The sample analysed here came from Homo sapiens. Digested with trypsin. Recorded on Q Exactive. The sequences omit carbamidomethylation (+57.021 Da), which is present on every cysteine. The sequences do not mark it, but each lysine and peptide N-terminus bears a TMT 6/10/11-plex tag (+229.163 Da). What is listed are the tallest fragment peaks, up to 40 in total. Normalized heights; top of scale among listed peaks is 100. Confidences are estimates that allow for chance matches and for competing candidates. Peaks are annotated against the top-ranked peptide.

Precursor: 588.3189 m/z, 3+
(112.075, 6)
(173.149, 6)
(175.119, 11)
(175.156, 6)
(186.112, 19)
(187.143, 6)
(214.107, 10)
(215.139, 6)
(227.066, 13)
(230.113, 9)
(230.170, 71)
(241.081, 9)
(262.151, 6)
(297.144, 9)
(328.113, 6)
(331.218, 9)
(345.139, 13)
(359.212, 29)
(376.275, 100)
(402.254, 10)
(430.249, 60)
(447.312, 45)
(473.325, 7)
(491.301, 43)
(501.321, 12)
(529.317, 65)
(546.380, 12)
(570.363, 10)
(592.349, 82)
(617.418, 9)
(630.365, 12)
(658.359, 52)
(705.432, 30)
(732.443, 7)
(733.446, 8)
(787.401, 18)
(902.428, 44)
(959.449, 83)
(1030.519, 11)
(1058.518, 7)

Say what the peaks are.
376.275 -> y1+; 959.449 -> b7+; 592.349 -> y3+; 230.170 -> whole tag; 529.317 -> b3+; 430.249 -> b2+; 658.359 -> b4+; 902.428 -> b6+; 491.301 -> y2+; 705.432 -> y4+; 359.212 -> b1+; 787.401 -> b5+; 501.321 -> a3+; 630.365 -> a4+; 1030.519 -> a8+; 402.254 -> a2+; 331.218 -> a1+; 1058.518 -> b8+; 215.139 -> internal-IT; 187.143 -> internal-IT-CO

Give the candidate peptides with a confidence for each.
EAVEEN[+0.9840]GVITDK (prob. 99%)